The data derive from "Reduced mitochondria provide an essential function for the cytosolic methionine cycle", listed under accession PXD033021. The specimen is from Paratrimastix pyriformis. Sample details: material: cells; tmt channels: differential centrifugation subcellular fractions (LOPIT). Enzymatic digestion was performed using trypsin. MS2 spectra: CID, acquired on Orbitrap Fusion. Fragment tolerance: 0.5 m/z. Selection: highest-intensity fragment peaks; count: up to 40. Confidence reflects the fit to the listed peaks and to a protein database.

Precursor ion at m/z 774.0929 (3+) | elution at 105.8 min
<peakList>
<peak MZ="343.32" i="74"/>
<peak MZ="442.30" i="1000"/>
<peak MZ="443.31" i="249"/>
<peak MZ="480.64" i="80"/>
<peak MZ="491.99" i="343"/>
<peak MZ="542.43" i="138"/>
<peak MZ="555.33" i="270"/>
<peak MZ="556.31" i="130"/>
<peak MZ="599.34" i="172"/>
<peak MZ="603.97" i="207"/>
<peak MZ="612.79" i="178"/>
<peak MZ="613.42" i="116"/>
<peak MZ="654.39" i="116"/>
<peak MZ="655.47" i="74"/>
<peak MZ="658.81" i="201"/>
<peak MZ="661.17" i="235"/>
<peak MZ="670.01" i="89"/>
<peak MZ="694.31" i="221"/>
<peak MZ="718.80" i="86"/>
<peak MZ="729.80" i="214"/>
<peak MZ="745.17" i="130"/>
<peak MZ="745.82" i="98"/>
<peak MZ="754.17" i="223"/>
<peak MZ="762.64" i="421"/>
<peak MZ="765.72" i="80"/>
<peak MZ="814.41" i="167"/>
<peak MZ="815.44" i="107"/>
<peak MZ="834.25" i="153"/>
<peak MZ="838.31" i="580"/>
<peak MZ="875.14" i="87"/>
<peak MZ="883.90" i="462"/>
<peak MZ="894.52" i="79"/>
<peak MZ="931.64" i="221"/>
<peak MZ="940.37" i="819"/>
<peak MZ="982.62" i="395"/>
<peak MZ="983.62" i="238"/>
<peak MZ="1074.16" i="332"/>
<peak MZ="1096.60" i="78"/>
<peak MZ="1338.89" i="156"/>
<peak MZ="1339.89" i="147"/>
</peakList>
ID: [TMT6plex]-IAQGPPTTQTNPAC[Carbamidomethyl]VLPAVR [firm]
Mods: a TMT 6/10/11-plex tag on the N-terminus and carbamidomethylation on C14
Theoretical neutral mass: 2319.2572 Da
Explained intensity: 70%
Bond coverage: 10 of 19
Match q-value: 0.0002
Order not shown by the fragments: A2-Q3, G4-T7, T8-T10, P17-R20
Fragment assignments:
442.30 → y4
555.33 → y5
654.39 → y6
814.41 → y7
982.62 → y9
491.99 → y9^2
1096.60 → y10
343.32 → b1
542.43 → b3
894.52 → b7
612.79 → b10^2
1338.89 → b11
670.01 → b11^2
718.80 → b12^2
754.17 → b13^2
834.25 → b14^2
883.90 → b15^2
940.37 → b16^2
603.97 → b10-H2O^2
661.17 → b11-H2O^2
745.17 → b13-H2O^2
599.34 → b4 or y11^2
443.31 → y4 13C
556.31 → y5 13C
815.44 → y7 13C
983.62 → y9 13C
1339.89 → b11 13C